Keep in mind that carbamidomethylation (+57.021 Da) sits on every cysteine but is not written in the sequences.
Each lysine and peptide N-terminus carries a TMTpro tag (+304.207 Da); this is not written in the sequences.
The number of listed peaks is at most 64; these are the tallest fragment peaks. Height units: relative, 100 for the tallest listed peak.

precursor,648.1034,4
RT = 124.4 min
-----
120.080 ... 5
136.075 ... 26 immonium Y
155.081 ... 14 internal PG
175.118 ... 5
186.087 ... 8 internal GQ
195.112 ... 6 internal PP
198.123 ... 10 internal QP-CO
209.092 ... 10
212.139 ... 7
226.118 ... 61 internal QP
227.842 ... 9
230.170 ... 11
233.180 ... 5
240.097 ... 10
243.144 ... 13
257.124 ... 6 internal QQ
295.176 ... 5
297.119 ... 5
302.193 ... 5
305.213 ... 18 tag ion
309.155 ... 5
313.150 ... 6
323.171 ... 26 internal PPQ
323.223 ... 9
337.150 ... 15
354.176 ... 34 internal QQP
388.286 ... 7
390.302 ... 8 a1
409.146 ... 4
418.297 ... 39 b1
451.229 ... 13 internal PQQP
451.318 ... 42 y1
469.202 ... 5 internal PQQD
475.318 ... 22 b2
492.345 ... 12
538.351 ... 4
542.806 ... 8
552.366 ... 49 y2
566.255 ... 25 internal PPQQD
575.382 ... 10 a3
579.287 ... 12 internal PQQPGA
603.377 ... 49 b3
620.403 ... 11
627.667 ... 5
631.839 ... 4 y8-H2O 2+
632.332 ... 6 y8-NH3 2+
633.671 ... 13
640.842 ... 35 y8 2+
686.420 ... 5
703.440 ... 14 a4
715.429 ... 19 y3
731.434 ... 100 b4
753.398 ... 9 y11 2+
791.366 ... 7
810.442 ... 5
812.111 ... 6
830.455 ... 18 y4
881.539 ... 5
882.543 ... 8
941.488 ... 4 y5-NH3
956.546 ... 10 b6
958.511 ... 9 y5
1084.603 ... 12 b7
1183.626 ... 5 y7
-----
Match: IGQQPQQPGAPPQQDYTK (0.99)
Modified residues: only the fixed ones | Calculated mass: 2588.3844 Da | Share of listed intensity explained: 77% | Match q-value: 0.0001 | Stretches of unproven order: P5-Q6, P8-A10, P12-Q13

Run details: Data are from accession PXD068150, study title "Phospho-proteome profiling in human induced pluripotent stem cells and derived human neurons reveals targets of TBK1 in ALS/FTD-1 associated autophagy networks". Origin (species): Homo sapiens. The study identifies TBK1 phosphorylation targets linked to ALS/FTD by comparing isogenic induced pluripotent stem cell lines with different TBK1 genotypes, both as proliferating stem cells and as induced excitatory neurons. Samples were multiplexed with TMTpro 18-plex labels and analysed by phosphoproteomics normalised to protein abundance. Sample conditions: method: TMTpro 18-plex, Orbitrap HCD MS2. The protease here was trypsin. The peptide ions were fragmented by HCD.